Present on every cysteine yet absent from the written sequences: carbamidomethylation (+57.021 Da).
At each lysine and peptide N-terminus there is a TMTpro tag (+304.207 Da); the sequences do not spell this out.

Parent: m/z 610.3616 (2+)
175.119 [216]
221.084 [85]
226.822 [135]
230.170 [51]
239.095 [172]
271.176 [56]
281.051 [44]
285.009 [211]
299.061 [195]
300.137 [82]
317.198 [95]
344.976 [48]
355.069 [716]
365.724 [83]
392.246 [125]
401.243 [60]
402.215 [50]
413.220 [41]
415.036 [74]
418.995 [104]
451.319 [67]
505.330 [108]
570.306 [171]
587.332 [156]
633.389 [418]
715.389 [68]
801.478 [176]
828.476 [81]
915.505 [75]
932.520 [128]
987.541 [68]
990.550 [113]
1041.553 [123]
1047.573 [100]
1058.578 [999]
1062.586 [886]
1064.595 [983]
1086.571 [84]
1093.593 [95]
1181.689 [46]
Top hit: SIQPAMLR
ID confidence: high, 99%
Could also be: none
PTMs: only the fixed ones
Elemental formula: C47[13C]7H95N13[15N]2O14S
Error: +0.6 ppm
Explained intensity: 25%
Bond coverage: 6 of 7
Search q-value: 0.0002
Ion assignments: y1 +R at 175.119 | y5 at 587.332 | y6 +Q at 715.389 | y7 +I at 828.476 | b1 +S at 392.246 | b2 +I at 505.330 | b3 +Q at 633.389 | b5 +PA at 801.478 | b6 +M at 932.520 | y2-NH3 at 271.176 | y3-NH3 at 402.215 | y5-NH3 at 570.306 | internal PAM at 300.137 | internal PAML at 413.220

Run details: Cleaved with trypsin. The instrument used was Orbitrap Fusion Lumos.